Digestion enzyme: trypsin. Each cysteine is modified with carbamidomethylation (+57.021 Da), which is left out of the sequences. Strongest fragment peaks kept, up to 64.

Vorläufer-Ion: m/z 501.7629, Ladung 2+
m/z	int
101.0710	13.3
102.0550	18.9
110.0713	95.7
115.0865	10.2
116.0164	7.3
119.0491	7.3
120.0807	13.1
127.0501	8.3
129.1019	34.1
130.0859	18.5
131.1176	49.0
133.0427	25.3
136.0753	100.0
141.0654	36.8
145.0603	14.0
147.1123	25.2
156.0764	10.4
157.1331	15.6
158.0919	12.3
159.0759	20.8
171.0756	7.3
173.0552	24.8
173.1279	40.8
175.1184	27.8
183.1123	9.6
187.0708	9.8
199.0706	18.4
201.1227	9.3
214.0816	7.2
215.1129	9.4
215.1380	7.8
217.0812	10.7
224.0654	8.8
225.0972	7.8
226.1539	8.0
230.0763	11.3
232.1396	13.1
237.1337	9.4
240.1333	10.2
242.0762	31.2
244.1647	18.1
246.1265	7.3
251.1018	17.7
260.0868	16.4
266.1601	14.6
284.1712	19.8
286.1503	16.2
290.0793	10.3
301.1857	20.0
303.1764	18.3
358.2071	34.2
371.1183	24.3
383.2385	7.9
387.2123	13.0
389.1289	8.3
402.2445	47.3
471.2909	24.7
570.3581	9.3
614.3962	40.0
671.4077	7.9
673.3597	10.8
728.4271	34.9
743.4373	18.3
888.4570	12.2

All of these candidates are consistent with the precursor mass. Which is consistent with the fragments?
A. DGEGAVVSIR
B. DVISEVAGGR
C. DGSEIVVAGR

Candidate C. Matched b and y ions per candidate: 2 for A, 2 for B and 9 for C.

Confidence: very high
Fragment annotation: 102.0550 = imm. E; 145.0603 = a2; 158.0919 = y1-NH3; 173.0552 = b2; 175.1184 = y1; 215.1129 = y2-NH3; 232.1396 = y2; 242.0762 = b3-H2O; 260.0868 = b3; 286.1503 = y3-NH3; 303.1764 = y3; 371.1183 = b4-H2O; 389.1289 = b4; 402.2445 = y4; 614.3962 = y6; 743.4373 = y7